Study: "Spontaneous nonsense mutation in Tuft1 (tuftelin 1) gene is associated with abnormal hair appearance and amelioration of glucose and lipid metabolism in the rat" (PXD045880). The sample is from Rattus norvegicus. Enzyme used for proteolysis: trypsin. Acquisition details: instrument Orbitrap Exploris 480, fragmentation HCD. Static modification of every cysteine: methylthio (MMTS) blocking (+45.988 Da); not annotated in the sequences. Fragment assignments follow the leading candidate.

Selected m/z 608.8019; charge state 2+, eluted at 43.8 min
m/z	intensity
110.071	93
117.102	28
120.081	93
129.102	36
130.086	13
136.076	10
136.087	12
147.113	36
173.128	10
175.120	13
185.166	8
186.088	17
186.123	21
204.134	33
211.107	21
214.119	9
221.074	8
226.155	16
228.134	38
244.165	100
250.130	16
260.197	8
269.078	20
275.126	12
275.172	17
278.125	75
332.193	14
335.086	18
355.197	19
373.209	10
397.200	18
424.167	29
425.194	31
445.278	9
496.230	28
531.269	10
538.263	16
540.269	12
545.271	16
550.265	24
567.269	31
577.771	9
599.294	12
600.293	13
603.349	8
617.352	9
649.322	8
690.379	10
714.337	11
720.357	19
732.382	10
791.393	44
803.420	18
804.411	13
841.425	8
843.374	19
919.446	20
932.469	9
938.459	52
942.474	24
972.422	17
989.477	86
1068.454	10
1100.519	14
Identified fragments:
129.102 y1-18
130.086 y1-17
147.113 y1
211.107 b2-17
228.134 b2
260.197 y2
550.265 y10-18(2+)
600.293 p-17(2+)
617.352 y5
732.382 y6
803.420 y7
932.469 y8
989.477 y9
1100.519 y10-17
ID: VQGEADDLEIK (prob. 0.90)
PTMs: none
Monoisotopic mass: 1215.5983 Da
Error: -7.4 ppm
Further peaks fit a co-eluting peptide: FCDNSSAIQGK (2+, m/z 608.26): y2 204.134, y3 332.193, y4 445.278, y6 603.349, y7 690.379, y9 919.446, y10 1068.454